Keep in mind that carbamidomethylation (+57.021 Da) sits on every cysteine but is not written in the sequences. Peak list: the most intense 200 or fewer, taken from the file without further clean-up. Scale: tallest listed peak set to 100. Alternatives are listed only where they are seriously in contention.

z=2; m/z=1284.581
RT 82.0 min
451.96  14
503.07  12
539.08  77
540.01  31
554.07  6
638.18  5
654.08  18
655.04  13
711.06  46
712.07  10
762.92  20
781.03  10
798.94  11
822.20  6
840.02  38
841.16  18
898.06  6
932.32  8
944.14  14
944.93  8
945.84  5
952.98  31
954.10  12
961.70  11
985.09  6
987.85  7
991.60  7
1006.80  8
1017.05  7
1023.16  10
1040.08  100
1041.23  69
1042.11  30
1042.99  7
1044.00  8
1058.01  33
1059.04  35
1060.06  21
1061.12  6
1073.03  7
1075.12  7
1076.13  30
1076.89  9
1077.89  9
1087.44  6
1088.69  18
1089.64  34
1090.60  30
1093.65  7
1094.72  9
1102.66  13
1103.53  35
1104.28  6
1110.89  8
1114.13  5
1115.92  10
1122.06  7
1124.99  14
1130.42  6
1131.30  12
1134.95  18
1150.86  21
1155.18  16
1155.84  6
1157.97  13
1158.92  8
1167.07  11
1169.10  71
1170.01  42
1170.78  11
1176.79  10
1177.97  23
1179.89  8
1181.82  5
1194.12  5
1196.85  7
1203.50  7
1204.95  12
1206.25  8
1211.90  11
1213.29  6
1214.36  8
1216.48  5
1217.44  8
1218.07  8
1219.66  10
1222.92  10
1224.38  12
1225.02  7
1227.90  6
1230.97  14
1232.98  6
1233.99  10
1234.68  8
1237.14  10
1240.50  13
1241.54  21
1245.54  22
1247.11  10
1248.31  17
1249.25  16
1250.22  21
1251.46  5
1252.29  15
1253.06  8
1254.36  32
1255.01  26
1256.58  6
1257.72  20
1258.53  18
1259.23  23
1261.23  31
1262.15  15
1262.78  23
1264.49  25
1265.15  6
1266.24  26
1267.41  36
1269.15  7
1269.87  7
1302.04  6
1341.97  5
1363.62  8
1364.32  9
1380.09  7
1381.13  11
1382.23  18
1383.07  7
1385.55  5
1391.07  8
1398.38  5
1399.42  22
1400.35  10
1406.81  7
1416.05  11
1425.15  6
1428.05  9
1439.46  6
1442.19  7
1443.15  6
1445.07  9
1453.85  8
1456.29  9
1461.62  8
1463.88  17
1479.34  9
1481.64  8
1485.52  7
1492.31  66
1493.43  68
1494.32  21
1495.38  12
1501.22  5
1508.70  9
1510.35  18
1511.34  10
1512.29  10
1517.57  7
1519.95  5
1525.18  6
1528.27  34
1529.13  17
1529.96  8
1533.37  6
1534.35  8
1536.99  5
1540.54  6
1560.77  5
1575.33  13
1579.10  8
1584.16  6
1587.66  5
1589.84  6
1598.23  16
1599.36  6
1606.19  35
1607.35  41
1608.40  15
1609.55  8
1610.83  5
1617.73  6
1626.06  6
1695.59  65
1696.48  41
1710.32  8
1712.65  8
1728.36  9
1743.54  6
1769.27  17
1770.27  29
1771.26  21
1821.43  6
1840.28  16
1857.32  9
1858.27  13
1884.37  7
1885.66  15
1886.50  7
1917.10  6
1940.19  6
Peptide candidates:
1. SGAFGTYDYNPLLESLEGN(deam)SGYGR | 95%
PTMs: deamidation on N19
Molecular formula: C113H162N28O41
Calculated monoisotopic mass: 2567.1452 Da
Explained intensity: 36%
Backbone bonds with an ion: 13 of 23
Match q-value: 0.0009
Fragment annotation:
* 1040.08 = y10
* 539.08 = y5
* 1169.10 = y11
* 1041.23 = y10 13C
* 1493.43 = y14 13C
* 1492.31 = y14
* 711.06 = y7
* 1170.01 = y11 13C
* 840.02 = y8
* 1103.53 = y20^2+
* 1059.04 = b10-NH3
* 1528.27 = b14
* 1058.01 = b10-H2O
* 540.01 = y5 13C
* 952.98 = y9
* 1076.13 = b10
* 1399.42 = b13
* 1060.06 = b10-NH3 13C
* 841.16 = y8 13C
* 654.08 = y6
* 1510.35 = b14-H2O
* 1382.23 = b13-NH3
* 1529.13 = b14 13C
* 1155.18 = b11-H2O
* 944.14 = b9-H2O
* 451.96 = y4
* 954.10 = y9 13C
* 798.94 = b8
* 781.03 = b8-H2O
* 1400.35 = b13 13C
* 712.07 = y7 13C
* 1176.79 = y21^2+
* 1728.36 = b16
* 1383.07 = b13-NH3 13C
* 1884.37 = y17
* 1269.15 = b12-NH3
* 1265.15 = y12-NH3

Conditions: Proteolysis was carried out with trypsin. Frag. method: CID. Expect fragment mass errors of up to 0.5 m/z.